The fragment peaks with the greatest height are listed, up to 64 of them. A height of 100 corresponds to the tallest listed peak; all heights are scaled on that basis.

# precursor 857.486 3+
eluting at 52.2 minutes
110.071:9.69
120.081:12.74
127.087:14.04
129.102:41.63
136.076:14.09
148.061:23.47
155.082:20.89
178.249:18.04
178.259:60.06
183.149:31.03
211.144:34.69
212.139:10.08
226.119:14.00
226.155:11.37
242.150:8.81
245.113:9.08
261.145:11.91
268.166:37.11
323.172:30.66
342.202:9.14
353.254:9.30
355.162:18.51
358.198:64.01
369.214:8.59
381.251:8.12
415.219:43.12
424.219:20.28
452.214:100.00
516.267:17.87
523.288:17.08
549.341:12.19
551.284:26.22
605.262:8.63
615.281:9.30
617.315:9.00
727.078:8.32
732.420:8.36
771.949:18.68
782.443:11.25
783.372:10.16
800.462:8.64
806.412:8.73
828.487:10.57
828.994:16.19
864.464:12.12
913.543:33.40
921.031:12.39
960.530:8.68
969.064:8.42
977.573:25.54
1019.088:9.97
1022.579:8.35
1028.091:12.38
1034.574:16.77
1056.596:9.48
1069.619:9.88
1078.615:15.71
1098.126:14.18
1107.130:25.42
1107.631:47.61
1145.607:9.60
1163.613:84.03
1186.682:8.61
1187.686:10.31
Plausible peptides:
* IPKDSLQKYLKDLLGIQTTGPLE 99%
Molecular formula: C117H196N28O36; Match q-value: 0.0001; Protein match: Acyl-CoA dehydrogenase family member 10 (ACAD10, Q6JQN1); Observed mass: 2569.436 Da; Order taken from the database: I1-P2, K3-Q7, K8-L10, K11-L13, G15-I16
Fragment annotation: Y immonium (136.076), y1+ (148.061), a2+ (183.149), b2+ (211.144), y2+ (261.145), int GPL (268.166), int DLL (342.202), y3+ (358.198), int TGPL (369.214), y4+ (415.219), y5+ (516.267), b5-H2O+ (523.288), y6+ (617.315), b13++ (771.949), b7+ (782.443), b14++ (828.487), b14++ 13C (828.994), b16++ (913.543), b17-NH3++ (969.064), b17++ (977.573), b18-H2O++ (1019.088), b18++ (1028.091), b19-H2O++ (1069.619), b19++ (1078.615), b20-H2O++ (1098.126), b20++ (1107.130), b20++ 13C (1107.631), b10+ (1186.682), b10+ 13C (1187.686)

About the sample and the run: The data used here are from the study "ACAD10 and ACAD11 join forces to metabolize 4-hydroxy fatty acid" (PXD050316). The sample derives from Homo sapiens. Conditions of this sample: material: cell lysate affinity pull-down; extract: anti-HA pull-down. Protease used: Glu-C. MS2 spectra: HCD, acquired on Orbitrap Fusion Lumos.